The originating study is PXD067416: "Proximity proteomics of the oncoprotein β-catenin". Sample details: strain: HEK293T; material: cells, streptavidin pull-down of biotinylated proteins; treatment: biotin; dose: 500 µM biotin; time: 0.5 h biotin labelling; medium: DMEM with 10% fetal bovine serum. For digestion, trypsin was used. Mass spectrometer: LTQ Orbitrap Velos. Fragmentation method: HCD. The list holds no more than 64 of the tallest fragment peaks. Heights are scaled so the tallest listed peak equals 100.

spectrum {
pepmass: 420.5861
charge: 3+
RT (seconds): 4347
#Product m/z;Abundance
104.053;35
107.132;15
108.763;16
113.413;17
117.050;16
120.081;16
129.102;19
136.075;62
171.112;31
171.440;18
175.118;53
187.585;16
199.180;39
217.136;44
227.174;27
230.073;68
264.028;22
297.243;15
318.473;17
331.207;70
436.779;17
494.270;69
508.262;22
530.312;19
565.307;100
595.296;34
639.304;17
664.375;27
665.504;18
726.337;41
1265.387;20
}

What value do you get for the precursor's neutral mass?
Multiplying (m/z − 1.00728) by 3 gives a neutral mass of 1258.736 Da.

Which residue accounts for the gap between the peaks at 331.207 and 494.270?
Measured gap 163.063 versus residue mass 163.063: a match to tyrosine (Y).

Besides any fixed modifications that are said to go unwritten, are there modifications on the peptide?
No reportable modification.

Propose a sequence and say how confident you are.
LLLGAGAVAYGVR (99%)

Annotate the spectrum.
136.075 imm Y; 171.112 internal-LG; 175.118 y1; 199.180 a2; 227.174 b2; 331.207 y3; 494.270 y4; 565.307 y5; 664.375 y6

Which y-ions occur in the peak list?
y1, y3, y4, y5 and y6.

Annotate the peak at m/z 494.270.
m/z 494.270 is assigned as y4, that is, the last 4 residues (YGVR), charge 1+.

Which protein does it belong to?
Prohibitin-2 (PHB2, Q99623), residues 25 to 37.